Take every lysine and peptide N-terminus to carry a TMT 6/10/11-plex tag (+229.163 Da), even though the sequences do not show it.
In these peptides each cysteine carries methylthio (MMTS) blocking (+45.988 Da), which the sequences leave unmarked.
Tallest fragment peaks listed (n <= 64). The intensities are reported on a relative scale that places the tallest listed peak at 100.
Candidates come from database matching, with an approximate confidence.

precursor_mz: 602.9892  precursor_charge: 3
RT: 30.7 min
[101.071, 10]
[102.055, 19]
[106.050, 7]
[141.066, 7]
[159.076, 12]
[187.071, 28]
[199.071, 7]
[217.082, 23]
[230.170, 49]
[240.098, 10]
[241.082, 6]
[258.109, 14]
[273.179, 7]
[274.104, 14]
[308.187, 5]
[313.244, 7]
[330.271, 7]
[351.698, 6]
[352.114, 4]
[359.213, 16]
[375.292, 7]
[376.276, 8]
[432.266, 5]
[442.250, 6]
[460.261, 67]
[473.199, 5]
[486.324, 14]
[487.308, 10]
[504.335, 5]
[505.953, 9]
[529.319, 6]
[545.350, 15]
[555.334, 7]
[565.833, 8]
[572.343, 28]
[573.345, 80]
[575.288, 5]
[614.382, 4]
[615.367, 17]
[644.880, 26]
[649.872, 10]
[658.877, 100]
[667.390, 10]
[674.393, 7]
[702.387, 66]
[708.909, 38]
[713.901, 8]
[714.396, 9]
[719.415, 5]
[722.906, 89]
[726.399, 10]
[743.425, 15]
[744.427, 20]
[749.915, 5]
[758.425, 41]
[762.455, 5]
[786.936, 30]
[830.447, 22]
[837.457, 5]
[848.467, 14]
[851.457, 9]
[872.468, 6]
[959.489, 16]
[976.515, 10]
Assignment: ETIEQEKQAGES, 99%
Modified residues: only the fixed ones; Matched intensity: 77%; Cleavages seen: 11 of 11; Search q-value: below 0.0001; Protein match: Thymosin beta-4 (Tmsb4x, P20065); Residues: 39-50; Observed mass: 1805.946 Da
Peak identities: 101.071 Imm-Q, 102.055 Imm-E, 106.050 y1+, 159.076 GE-CO internal, 187.071 GE internal, 217.082 y2-H2O+, 230.170 tag ion, 240.098 EQ-H2O internal, 258.109 EQ internal, 274.104 y3-H2O+, 359.213 b1+, 432.266 a2+, 442.250 b2-H2O+, 460.261 b2+, 473.199 y5-H2O+, 486.324 KQ internal, 487.308 EK internal, 545.350 a3+, 555.334 b3-H2O+, 573.345 b3+, 614.382 KQAG internal, 615.367 QEK internal, 649.872 b7-H2O++, 658.877 b7++, 674.393 a4+, 702.387 b4+, 713.901 b8-H2O++, 714.396 b8-NH3++, 722.906 b8++, 743.425 QEKQ internal, 749.915 b9-NH3++, 758.425 b9++, 786.936 b10++, 830.447 b5+, 848.467 y6+, 851.457 b11++, 959.489 b6+

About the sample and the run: Sample from Mus musculus. Sample details: strain: C57BL/6J; material: quadriceps muscle; extract: TiO2 phosphopeptide enrichment (acetyl-lysine flow-through); sex: male; mixed groups: young, aged, aged + Corylin, pooled reference. Proteolytic enzyme: trypsin. Instrument: Orbitrap Fusion Lumos.